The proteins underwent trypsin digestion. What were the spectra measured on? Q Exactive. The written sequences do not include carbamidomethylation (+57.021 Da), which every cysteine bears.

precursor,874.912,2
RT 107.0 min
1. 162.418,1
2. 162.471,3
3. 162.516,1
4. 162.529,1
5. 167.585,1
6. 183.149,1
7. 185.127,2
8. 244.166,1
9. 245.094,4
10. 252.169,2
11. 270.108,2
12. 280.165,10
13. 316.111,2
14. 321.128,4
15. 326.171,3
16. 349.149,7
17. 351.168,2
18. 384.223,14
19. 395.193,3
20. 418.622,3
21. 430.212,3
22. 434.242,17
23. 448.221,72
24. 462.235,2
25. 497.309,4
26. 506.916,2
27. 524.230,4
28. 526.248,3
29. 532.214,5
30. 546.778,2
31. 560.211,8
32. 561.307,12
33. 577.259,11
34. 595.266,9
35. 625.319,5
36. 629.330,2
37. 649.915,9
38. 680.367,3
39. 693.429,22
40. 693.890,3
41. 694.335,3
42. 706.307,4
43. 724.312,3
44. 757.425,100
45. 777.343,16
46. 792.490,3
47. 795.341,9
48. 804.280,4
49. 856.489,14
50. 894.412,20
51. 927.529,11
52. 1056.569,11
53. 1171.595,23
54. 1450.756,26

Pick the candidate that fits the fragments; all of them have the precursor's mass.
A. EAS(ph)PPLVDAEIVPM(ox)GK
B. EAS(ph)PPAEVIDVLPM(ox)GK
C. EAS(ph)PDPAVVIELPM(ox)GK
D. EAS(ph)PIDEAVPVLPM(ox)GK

D: EAS(ph)PIDEAVPVLPM(ox)GK.

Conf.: confident
Fragment annotation: 351.17 y3 | 448.22 y4 | 561.31 y5 | 757.43 y7 | 856.49 y8 | 927.53 y9 | 1056.57 y10 | 1171.60 y11 | 384.22 y4-64 | 430.21 y4-18 | 497.31 y5-64 | 693.43 y7-64 | 792.49 y8-64 | 1450.76 y14-98 | 270.11 b3-98 | 560.21 b5-18 | 595.27 b6-98 | 724.31 b7-98 | 804.28 b7-18 | 795.34 b8-98 | 894.41 b9-98 | 245.09 int. PM(ox) | 316.11 int. DEA | 326.17 int. PID | 526.25 int. PIDEA | 625.32 int. PIDEAV